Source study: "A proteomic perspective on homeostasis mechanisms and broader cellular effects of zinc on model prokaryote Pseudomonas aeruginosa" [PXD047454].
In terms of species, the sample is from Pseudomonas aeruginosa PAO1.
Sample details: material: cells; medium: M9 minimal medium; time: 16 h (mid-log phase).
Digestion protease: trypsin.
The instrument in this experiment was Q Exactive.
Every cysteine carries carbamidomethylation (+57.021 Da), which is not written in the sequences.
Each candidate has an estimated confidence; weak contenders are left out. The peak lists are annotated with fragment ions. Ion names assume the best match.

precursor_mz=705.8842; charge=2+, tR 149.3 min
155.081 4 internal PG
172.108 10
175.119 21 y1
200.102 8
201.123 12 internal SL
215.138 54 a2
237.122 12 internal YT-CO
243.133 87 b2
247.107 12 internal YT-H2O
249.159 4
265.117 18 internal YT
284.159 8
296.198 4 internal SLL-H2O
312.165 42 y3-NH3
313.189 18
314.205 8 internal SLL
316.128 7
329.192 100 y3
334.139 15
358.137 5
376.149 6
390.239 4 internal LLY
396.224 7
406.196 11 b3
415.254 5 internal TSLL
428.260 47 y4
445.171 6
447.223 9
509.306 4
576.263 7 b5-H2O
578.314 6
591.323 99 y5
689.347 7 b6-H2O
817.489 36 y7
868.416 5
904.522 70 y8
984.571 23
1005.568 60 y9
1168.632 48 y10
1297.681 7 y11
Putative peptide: LEYTSLLYVPGR, probability 0.99
Modifications: none
Formula: C66H103N15O19
Matched intensity: 85%
Taxon: Pseudomonas aeruginosa
Neutral mass: 1409.754 Da